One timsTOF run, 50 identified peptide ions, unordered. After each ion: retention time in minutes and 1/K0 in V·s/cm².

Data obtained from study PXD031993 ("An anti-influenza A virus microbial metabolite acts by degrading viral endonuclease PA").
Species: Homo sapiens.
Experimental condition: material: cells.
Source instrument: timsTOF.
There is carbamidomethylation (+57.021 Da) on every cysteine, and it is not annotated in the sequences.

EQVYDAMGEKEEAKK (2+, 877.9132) RT 11.0 min; 1/K0 = 1.083
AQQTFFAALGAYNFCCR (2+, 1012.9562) RT 76.1 min; 1/K0 = 1.187
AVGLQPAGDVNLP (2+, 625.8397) RT 59.0 min; 1/K0 = 0.949
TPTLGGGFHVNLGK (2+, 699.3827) RT 43.2 min; 1/K0 = 1.035
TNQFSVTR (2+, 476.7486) RT 15.2 min; 1/K0 = 0.808
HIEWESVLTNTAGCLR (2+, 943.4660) RT 61.8 min; 1/K0 = 1.154
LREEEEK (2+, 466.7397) RT 4.3 min; 1/K0 = 0.830
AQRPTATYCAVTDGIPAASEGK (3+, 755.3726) RT 32.6 min; 1/K0 = 0.916
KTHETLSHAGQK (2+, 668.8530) RT 0.1 min; 1/K0 = 0.981
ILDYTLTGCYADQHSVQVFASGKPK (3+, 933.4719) RT 51.3 min; 1/K0 = 1.197
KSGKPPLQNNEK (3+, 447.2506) RT 6.4 min; 1/K0 = 0.835
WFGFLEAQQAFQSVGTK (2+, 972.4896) RT 80.8 min; 1/K0 = 1.192
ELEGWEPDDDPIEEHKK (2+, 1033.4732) RT 34.9 min; 1/K0 = 1.170
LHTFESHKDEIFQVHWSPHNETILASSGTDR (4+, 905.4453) RT 44.8 min; 1/K0 = 1.064
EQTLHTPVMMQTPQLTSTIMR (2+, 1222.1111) RT 61.2 min; 1/K0 = 1.314
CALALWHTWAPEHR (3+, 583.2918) RT 49.4 min; 1/K0 = 0.863
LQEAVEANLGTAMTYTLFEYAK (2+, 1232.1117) RT 84.7 min; 1/K0 = 1.328
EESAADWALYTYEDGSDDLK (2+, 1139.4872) RT 67.0 min; 1/K0 = 1.281
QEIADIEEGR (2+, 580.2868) RT 22.7 min; 1/K0 = 0.912
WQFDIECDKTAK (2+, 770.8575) RT 39.7 min; 1/K0 = 1.045
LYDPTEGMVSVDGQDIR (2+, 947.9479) RT 52.5 min; 1/K0 = 1.144
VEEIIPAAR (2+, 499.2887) RT 29.5 min; 1/K0 = 0.839
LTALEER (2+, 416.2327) RT 16.3 min; 1/K0 = 0.797
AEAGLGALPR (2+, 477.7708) RT 29.8 min; 1/K0 = 0.843
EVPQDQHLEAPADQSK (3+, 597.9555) RT 14.3 min; 1/K0 = 0.839
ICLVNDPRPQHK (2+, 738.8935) RT 15.2 min; 1/K0 = 1.033
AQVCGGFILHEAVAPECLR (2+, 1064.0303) RT 54.4 min; 1/K0 = 1.316
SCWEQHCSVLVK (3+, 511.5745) RT 24.9 min; 1/K0 = 0.832
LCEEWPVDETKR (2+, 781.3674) RT 30.6 min; 1/K0 = 1.049
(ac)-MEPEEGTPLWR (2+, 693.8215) RT 64.4 min; 1/K0 = 0.956
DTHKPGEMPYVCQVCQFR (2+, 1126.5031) RT 39.8 min; 1/K0 = 1.223
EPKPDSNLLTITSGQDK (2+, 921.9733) RT 36.1 min; 1/K0 = 1.134
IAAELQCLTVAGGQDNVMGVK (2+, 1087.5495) RT 60.3 min; 1/K0 = 1.214
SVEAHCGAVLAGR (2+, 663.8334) RT 13.2 min; 1/K0 = 0.994
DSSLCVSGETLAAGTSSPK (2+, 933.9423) RT 37.8 min; 1/K0 = 1.149
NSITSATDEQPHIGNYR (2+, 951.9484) RT 26.4 min; 1/K0 = 1.138
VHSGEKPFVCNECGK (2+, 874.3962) RT 8.2 min; 1/K0 = 1.095
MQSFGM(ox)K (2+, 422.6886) RT 10.4 min; 1/K0 = 0.773
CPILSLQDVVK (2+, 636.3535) RT 60.3 min; 1/K0 = 0.957
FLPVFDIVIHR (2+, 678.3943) RT 78.6 min; 1/K0 = 1.014
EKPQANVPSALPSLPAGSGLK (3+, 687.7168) RT 47.6 min; 1/K0 = 0.957
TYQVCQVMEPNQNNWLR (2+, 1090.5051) RT 56.5 min; 1/K0 = 1.221
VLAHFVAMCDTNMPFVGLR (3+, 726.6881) RT 71.1 min; 1/K0 = 0.929
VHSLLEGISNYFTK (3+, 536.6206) RT 68.7 min; 1/K0 = 0.794
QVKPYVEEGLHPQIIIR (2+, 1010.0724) RT 43.5 min; 1/K0 = 1.244
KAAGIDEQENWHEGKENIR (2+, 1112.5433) RT 13.8 min; 1/K0 = 1.196
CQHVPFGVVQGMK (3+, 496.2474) RT 35.5 min; 1/K0 = 0.779
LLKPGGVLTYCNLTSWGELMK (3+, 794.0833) RT 77.2 min; 1/K0 = 0.964
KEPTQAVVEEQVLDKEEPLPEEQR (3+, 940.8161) RT 40.2 min; 1/K0 = 1.016
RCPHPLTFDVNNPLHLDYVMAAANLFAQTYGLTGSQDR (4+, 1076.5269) RT 87.5 min; 1/K0 = 1.072